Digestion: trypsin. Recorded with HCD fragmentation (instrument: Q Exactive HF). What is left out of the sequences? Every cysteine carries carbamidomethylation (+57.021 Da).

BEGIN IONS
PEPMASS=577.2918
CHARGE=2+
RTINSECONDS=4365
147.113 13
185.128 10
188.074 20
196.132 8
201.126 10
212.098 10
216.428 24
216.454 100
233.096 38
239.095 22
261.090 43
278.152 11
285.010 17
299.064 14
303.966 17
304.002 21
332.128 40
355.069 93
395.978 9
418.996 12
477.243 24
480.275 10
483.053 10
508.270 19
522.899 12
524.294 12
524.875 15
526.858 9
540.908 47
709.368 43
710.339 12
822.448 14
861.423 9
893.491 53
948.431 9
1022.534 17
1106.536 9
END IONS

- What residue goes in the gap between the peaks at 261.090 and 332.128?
  The residue mass of alanine (A) is 71.037, which matches the gap of 71.038.

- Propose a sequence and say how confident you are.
  MEALGQFVMK
Certainty: 0.99

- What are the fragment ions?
  147.11 -> y1 | 233.10 -> a2 | 261.09 -> b2 | 278.15 -> y2 | 332.13 -> b3 | 524.29 -> y4 | 709.37 -> y6 | 822.45 -> y7 | 893.49 -> y8 | 1022.53 -> y9

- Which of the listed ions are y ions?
  y1, y2, y4, y6, y7, y8 and y9.

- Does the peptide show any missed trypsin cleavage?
  No missed cleavages.

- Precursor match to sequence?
  Using the theoretical m/z of 577.2908, one obtains an error of +1.7 ppm.

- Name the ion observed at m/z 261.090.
  m/z 261.090 is due to b2, that is, the first 2 residues (ME), charge 1+.